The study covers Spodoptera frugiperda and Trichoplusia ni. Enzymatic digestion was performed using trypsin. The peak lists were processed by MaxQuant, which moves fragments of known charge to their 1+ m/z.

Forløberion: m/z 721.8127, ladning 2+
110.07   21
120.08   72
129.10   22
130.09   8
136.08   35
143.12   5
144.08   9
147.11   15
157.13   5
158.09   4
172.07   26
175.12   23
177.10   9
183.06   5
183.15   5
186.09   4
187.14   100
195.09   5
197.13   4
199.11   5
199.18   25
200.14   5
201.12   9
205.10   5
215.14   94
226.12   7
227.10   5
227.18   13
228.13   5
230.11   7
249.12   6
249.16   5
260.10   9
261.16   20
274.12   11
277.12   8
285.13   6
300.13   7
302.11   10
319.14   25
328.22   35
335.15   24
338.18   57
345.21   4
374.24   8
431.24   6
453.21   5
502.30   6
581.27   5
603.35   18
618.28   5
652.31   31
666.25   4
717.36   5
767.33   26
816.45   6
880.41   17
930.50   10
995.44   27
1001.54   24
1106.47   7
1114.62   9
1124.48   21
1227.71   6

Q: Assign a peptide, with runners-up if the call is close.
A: NGFEDLDAQDYR (0.99)

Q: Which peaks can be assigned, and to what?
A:
120.08 imm. F
136.08 imm. Y
144.08 a_2
158.09 y_1-NH3
172.07 b_2
175.12 y_1
302.11 b_3-NH3
319.14 b_3
338.18 y_2
453.21 y_3
581.27 y_4
652.31 y_5
767.33 y_6
880.41 y_7
995.44 y_8
1106.47 y_9-H2O
1124.48 y_9